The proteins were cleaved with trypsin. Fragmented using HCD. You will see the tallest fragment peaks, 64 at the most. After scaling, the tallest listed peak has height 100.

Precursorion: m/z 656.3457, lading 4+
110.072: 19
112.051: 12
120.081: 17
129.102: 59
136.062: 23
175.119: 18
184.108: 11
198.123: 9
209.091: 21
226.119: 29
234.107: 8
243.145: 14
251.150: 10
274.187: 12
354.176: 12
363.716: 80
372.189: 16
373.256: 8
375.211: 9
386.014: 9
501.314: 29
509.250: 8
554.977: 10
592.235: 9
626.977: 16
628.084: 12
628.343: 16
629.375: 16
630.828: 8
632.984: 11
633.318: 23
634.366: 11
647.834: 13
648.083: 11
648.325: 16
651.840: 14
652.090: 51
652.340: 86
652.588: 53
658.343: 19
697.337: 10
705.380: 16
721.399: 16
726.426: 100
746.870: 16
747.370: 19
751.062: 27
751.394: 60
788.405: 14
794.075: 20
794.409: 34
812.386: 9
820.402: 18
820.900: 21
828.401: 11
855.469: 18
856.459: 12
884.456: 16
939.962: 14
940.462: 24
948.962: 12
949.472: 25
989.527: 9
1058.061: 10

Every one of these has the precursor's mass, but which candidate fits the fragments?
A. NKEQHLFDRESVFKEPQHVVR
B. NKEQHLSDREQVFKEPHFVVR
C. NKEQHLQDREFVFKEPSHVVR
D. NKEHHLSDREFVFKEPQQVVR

Option D, NKEHHLSDREFVFKEPQQVVR. Per candidate, the matched b and y ions number 7 for A, 7 for B, 7 for C and 20 for D.

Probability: 99%
Annotation: 110.072 -> imm H; 120.081 -> imm F; 175.119 -> y1; 226.119 -> b2-NH3; 243.145 -> b2; 251.150 -> int(HL); 274.187 -> y2; 354.176 -> b3-H2O; 363.716 -> y6^2+; 372.189 -> b3; 373.256 -> y3; 501.314 -> y4; 509.250 -> b4; 629.375 -> y5; 632.984 -> b15^3+; 633.318 -> b15^3+ isotope; 651.840 -> prec-H2O^4+; 652.090 -> prec-NH3^4+; 652.340 -> prec-NH3^4+ isotope; 652.588 -> prec-NH3^4+ 2nd isotope; 697.337 -> b11^2+; 705.380 -> y17^3+; 726.426 -> y6; 746.870 -> b12^2+; 747.370 -> b12^2+ isotope; 751.062 -> y18^3+; 751.394 -> y18^3+ isotope; 794.075 -> y19^3+; 794.409 -> y19^3+ isotope; 820.402 -> b13^2+; 820.900 -> b13^2+ isotope; 828.401 -> b7-H2O; 855.469 -> y7; 884.456 -> b14^2+; 939.962 -> b15-H2O^2+; 940.462 -> b15-NH3^2+; 948.962 -> b15^2+; 949.472 -> b15^2+ isotope